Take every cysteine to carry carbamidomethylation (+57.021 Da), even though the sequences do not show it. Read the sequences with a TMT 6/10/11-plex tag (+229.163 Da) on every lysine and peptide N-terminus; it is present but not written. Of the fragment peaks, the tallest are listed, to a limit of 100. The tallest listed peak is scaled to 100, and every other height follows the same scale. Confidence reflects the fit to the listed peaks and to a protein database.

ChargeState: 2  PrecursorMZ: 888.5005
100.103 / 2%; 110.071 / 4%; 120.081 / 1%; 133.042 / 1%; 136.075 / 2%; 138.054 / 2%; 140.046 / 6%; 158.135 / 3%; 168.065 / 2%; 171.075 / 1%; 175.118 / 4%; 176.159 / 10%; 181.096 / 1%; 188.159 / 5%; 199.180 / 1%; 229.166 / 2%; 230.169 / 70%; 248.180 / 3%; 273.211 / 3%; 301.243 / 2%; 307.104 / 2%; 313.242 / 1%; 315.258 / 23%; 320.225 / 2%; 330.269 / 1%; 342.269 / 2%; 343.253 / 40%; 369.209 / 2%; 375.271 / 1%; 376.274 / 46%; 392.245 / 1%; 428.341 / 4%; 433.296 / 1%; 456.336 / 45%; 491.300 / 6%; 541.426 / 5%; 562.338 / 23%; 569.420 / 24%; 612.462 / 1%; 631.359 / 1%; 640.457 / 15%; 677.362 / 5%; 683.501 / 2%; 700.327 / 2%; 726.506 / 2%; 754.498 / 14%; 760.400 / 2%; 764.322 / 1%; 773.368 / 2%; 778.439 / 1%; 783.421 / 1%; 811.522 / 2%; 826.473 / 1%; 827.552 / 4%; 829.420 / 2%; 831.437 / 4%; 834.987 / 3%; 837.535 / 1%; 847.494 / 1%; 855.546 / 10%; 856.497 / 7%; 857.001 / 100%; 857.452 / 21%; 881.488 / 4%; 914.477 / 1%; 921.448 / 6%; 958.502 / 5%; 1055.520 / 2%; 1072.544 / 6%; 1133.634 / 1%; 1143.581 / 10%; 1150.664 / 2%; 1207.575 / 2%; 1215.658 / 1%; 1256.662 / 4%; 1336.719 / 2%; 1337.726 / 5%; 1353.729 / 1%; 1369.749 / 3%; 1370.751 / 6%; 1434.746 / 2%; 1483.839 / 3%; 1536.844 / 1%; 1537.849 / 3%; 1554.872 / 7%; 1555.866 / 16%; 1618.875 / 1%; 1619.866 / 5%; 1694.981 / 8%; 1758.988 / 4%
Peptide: ILIANTPM(ox)DADK
Match confidence: 99%
PTMs: oxidation on M8 | Calculated mass: 1774.9905 Da | Error: -2.3 ppm | Matched intensity: 61% | Backbone bonds with an ion: 10 of 11 | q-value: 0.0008
Fragment annotation: 230.169 = cleaved tag; 315.258 = a_1+; 343.253 = b_1+; 376.274 = y_1+; 428.341 = a_2+; 456.336 = b_2+; 491.300 = y_2+; 541.426 = a_3+; 562.338 = y_3+; 569.420 = b_3+; 612.462 = a_4+; 640.457 = b_4+; 677.362 = y_4+; 726.506 = a_5+; 754.498 = b_5+; 760.400 = y_5-CH4SO+; 827.552 = a_6+; 837.535 = b_6-H2O+; 855.546 = b_6+; 856.497 = p-CH4SO++; 857.452 = y_6-CH4SO+; 921.448 = y_6+; 958.502 = y_7-CH4SO+; 1072.544 = y_8-CH4SO+; 1143.581 = y_9-CH4SO+; 1150.664 = b_9-CH4SO+; 1207.575 = y_9+; 1256.662 = y_10-CH4SO+; 1336.719 = b_11-CH4SO+; 1369.749 = y_11-CH4SO+

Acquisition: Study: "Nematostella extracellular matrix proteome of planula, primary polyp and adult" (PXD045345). Material from Nematostella vectensis was analysed. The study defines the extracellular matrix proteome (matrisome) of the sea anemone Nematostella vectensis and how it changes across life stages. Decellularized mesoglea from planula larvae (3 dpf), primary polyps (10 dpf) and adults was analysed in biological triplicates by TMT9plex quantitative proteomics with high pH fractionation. Sample conditions: material: decellularized mesoglea (extracellular matrix). Peptides were generated by digestion with trypsin. MS/MS acquired on Q Exactive.